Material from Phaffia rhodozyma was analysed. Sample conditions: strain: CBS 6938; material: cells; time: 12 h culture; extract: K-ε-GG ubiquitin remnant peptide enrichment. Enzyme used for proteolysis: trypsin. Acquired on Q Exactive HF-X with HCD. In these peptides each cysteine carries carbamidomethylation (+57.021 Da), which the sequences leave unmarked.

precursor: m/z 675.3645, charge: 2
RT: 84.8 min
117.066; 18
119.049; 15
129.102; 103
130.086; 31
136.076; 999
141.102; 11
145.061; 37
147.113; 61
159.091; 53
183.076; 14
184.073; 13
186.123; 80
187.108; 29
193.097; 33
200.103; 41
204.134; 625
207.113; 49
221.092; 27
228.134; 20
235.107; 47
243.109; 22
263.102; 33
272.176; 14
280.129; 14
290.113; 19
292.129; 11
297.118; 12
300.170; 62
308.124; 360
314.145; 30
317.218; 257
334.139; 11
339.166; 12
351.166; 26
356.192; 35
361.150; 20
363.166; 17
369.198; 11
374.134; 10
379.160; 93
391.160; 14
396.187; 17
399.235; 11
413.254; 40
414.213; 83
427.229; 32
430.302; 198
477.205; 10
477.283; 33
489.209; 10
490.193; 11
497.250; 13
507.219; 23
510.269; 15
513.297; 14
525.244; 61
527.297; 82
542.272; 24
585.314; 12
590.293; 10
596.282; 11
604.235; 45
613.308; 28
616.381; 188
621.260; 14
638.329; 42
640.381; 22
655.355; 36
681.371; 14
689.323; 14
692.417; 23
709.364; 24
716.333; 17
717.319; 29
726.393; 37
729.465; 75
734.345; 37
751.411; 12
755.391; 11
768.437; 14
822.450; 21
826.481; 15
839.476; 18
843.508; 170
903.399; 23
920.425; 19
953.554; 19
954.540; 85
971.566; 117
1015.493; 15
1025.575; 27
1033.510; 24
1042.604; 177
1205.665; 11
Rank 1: SGYAQNLWLIGK - 0.99
Formula: C63H96N16O17
Calculated monoisotopic mass: 1348.7139 Da
Cleavages seen: 10 of 11
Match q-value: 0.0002
Precursor neutral mass: 1348.714 Da
Marked peaks: 136.076: imm(Y), 204.134: y2, 308.124: b3, 317.218: y3, 430.302: y4, 616.381: y5, 1042.604: y9, 843.508: y7, 971.566: y8, 129.102: y1-H2O, 379.160: b4, 954.540: y8-NH3, 414.213: NLW internal, 527.297: NLWL internal, 186.123: y2-H2O, 729.465: y6, 300.170: LW internal, 147.113: y1, 159.091: imm(W), 207.113: YA-CO internal, 235.107: YA internal, 604.235: b6-NH3, 200.103: AQ internal, 413.254: LWL internal, 145.061: b2, 734.345: b7, 356.192: QNL internal, 193.097: GY-CO internal, 427.229: AQNL internal, 130.086: y1-NH3, 314.145: AQN internal, 187.108: y2-NH3, 717.319: b7-NH3, 1025.575: y9-NH3, 221.092: GY internal, 351.166: a4, 1033.510: b9, 542.272: QNLW internal, 507.219: b5, 903.399: b8-NH3, 243.109: QN internal, 228.134: NL internal, 361.150: b4-H2O, 290.113: b3-H2O, 920.425: b8, 117.066: a2, 363.166: YAQ internal, 716.333: b7-H2O, 826.481: y7-NH3, 1015.493: b9-H2O, 272.176: LW-CO internal, 621.260: b6, 513.297: y9-NH3++, 280.129: a3, 1205.665: y10, 292.129: GYA internal, 490.193: b5-NH3, 477.205: YAQN internal, 489.209: b5-H2O